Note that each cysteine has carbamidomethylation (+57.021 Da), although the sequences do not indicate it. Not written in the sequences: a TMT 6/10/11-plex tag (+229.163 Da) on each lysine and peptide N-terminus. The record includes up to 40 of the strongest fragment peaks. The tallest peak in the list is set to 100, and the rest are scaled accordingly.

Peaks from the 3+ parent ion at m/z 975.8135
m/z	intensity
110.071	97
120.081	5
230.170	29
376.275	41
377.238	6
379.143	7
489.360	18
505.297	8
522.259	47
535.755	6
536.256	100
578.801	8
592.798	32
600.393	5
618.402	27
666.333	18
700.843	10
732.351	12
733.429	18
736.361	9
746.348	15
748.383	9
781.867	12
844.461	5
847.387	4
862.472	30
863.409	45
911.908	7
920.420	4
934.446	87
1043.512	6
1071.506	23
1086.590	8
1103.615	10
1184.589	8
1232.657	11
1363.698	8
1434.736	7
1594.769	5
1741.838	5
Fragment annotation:
  536.256 b7^2
  110.071 H immonium
  934.446 b6
  863.409 b5
  376.275 y1
  592.798 b8^2
  862.472 y5
  230.170 whole tag
  618.402 y3
  1071.506 b7
  733.429 y4
  489.360 y2
  666.333 b9^2
  746.348 b10^2
  781.867 b11^2
  1232.657 y8
  1103.615 y7
  748.383 b4
  505.297 b2
  1184.589 b8
  1363.698 y9
  1086.590 y7-NH3
  911.908 b13^2
  379.143 FCA internal
  1434.736 y10
  1043.512 a7
  377.238 b1
  1741.838 y12
  600.393 y3-H2O
  120.081 F immonium
  844.461 y5-H2O
  1594.769 y11
  847.387 b12^2
Top hit: FQQDDAHIFCAMEQIEDEIK
Confidence: 99%
PTMs: only the fixed ones | Elemental formula: C122[13C]8H199N29[15N]2O41S2 | Explained intensity: 88% | Backbone bonds with an ion: 17 of 19 | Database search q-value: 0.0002 | Precursor neutral mass: 2924.419 Da

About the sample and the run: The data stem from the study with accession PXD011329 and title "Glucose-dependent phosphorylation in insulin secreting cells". Taxon: Rattus norvegicus. Conditions of this sample: strain: INS-1E; material: cell lysate; medium: Krebs-Ringer bicarbonate HEPES buffer; extract: TiO2 phosphopeptide-enriched; multiplexed conditions: high glucose 16.7 mM and low glucose 2.5 mM at 5, 30 and 60 min. Enzyme used for proteolysis: trypsin. Measured on LTQ Orbitrap Elite.